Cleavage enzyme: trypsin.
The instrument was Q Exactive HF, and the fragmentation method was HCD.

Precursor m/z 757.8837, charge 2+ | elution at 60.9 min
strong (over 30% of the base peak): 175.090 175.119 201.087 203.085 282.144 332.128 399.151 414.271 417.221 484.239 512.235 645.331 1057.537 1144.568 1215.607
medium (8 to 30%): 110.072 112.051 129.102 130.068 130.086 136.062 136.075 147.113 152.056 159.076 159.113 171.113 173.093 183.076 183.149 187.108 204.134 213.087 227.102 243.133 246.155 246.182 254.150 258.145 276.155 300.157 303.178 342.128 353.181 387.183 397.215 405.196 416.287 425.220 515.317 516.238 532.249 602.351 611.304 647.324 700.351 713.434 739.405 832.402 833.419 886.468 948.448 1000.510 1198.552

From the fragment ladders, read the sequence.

Precursor m/z 757.8837, charge 2+, neutral mass 1513.753 Da.

The y-ion series, read from the C-terminus, with a start of 19.018 (water plus a proton):
y1 175.119: +156.101 = R
y2 303.178: +128.059 = Q
y3 417.221: +114.043 = N
y4 532.249: +115.028 = D
y5 645.331: +113.082 = L/I
y7 886.468: +241.137 = tentatively L/I + Q, order unknown
y8 1000.510: +114.042 = N
y9 1057.537: +57.027 = G
y10 1144.568: +87.031 = S
y11 1215.607: +71.039 = A
Spacing between the final y ion and MH+: 299.15 = tentatively L/I + W, order unknown

b ions read from the N-terminal end; the starting point is a proton (1.007):
b2 201.087: +200.080 = tentatively A + E, order unknown
b3 300.157: +99.070 = V

Combined: {200.080}VASGN{241.137}LDNQR. These steps give only the mass of each gap. L = Leu or Ile.

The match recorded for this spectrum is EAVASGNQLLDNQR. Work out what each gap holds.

The gap of 200.080 is EA, calculated 200.080.
The gap of 241.137 is QL, calculated 241.143.
Peptide mass: 1513.748 Da (calculated).

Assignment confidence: confident
Fragment annotation:
mz,ion
173.093,a(2)
175.119,y(1)
183.076,b(2)-18
201.087,b(2)
258.145,int VAS
282.144,b(3)-18
300.157,b(3)
303.178,y(2)
353.181,b(4)-18
417.221,y(3)
532.249,y(4)
645.331,y(5)
886.468,y(7)
1000.510,y(8)
1057.537,y(9)
1144.568,y(10)
1215.607,y(11)